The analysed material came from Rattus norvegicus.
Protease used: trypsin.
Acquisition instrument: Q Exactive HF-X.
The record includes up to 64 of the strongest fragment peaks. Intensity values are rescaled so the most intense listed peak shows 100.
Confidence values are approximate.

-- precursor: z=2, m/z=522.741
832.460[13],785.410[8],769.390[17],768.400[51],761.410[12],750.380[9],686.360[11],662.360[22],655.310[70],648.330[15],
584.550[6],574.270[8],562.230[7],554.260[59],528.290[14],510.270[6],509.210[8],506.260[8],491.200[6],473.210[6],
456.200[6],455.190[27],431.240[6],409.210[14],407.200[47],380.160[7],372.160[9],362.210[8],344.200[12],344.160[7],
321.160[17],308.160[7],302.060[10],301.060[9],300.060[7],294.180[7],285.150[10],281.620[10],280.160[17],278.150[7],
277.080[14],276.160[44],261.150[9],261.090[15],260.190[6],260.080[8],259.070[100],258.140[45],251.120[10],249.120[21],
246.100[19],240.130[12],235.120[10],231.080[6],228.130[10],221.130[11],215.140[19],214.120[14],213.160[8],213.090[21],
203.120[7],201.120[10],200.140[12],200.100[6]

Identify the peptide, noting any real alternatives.
* EM(+15.99)LTFMEK (confidence 99%)

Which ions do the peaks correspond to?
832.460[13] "n/a",785.410[8] "n/a",769.390[17] "n/a",768.400[51] "y6",761.410[12] "n/a",750.380[9] "y6-18",686.360[11] "n/a",662.360[22] "n/a",655.310[70] "y5",648.330[15] "n/a",
584.550[6] "n/a",574.270[8] "n/a",562.230[7] "n/a",554.260[59] "y4",528.290[14] "n/a",510.270[6] "n/a",509.210[8] "internal-TFME",506.260[8] "n/a",491.200[6] "n/a",473.210[6] "b4-18",
456.200[6] "n/a",455.190[27] "n/a",431.240[6] "n/a",409.210[14] "n/a",407.200[47] "y3",380.160[7] "n/a",372.160[9] "b3-18",362.210[8] "internal-LTF",344.200[12] "internal-LTF-18",344.160[7] "n/a",
321.160[17] "n/a",308.160[7] "n/a",302.060[10] "n/a",301.060[9] "n/a",300.060[7] "n/a",294.180[7] "n/a",285.150[10] "n/a",281.620[10] "n/a",280.160[17] "n/a",278.150[7] "n/a",
277.080[14] "b2",276.160[44] "y2",261.150[9] "n/a",261.090[15] "internal-ME",260.190[6] "n/a",260.080[8] "n/a",259.070[100] "b2-18",258.140[45] "y2-18",251.120[10] "n/a",249.120[21] "n/a",
246.100[19] "n/a",240.130[12] "n/a",235.120[10] "n/a",231.080[6] "n/a",228.130[10] "n/a",221.130[11] "n/a",215.140[19] "internal-LT",214.120[14] "n/a",213.160[8] "n/a",213.090[21] "n/a",
203.120[7] "n/a",201.120[10] "n/a",200.140[12] "n/a",200.100[6] "n/a"

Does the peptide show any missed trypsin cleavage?
No site was missed.

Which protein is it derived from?
Cytochrome P450 2C7 (Cyp2c7, P05179), residues 193 to 200 (not unique: other genes encoding it, 5).

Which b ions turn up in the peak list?
b2.

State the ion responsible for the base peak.
Ion: b2-18. m/z: 259.070. Corresponds to the first 2 residues (EM), charge 1+ after loss of water.